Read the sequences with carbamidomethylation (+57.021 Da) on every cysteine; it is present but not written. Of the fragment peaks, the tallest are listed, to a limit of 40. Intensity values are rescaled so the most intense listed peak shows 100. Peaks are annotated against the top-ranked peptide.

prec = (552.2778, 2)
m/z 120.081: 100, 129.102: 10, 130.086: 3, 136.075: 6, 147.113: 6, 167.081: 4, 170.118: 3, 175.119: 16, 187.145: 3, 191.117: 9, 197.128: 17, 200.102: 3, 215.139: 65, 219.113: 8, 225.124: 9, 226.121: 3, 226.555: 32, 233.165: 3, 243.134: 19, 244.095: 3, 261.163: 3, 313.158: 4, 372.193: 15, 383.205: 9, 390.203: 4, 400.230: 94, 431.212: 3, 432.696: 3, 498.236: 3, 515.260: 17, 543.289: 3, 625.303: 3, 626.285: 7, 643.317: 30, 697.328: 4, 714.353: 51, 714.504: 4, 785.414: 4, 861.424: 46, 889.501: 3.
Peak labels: {"y1": 175.12, "y3": 400.23, "y4": 515.26, "y5": 643.32, "y6": 714.35, "y7": 861.42, "y7++": 431.21, "b2": 243.13, "b3": 390.20, "y3-NH3": 383.21, "y4-NH3": 498.24, "y5-H2O": 625.30, "y5-NH3": 626.29, "y5-H2O++": 313.16, "y6-NH3": 697.33, "b2-H2O": 225.12, "b3-H2O": 372.19, "a2": 215.14, "int. FA-CO": 191.12, "int. AQ": 200.10, "int. FA": 219.11, "int. QD": 244.10, "immonium F": 120.08}
Best candidate: ELFAQDPQR [almost certain, 99%]
PTMs: none
Theoretical neutral mass: 1102.5407 Da
Precursor mass error: +0.3 ppm
Protein match: Glucose-6-phosphate isomerase (FOMPIDRAFT_1033695, S8F3E9)
Neutral mass: 1102.541 Da
Stretches of unproven order: E1-L2, P7-Q8

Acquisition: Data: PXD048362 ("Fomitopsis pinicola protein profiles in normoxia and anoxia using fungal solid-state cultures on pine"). Biological source: Fomitopsis pinicola. Proteins were subjected to digestion with trypsin. The spectra were recorded on Orbitrap Exploris 480.